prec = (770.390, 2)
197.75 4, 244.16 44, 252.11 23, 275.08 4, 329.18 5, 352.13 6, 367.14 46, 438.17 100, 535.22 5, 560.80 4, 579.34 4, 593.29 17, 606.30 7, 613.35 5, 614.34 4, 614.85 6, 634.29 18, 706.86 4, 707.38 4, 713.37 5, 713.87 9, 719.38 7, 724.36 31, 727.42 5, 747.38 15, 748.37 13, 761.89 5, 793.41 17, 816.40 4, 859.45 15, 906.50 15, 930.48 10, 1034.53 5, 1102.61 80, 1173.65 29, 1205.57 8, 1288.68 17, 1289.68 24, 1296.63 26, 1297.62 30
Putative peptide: [Carbamidomethyl]-GHDAPVLSLSFDPK
Confidence: high, 85%
Modifications: carbamidomethylation on the N-terminus; Calculated mass: 1538.7729 Da; Explained intensity: 78%; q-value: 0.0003; From protein: WD repeat and HMG-box DNA-binding protein 1 (WDHD1, O75717); Location: 134-147; Order not shown by the fragments: S8-L9, F11-D12, P13-K14
Ion assignments: 438.17 -> b4, 1102.61 -> y10, 367.14 -> b3, 244.16 -> y2, 1297.62 -> b12 iso1, 1173.65 -> y11, 1296.63 -> b12, 1289.68 -> y12 iso1, 252.11 -> b2, 634.29 -> b6, 793.41 -> y7, 593.29 -> y5, 1288.68 -> y12, 747.38 -> b7, 906.50 -> y8, 606.30 -> a6, 719.38 -> a7, 1034.53 -> b10, 535.22 -> b5, 713.37 -> y13²⁺, 816.40 -> b8-H2O

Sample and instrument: Species: Homo sapiens. Sample conditions: strain: FreeStyle 293-F; material: cells; treatment: GIP (1-42); dose: 1 µM; time: 10 min. The digestion used trypsin.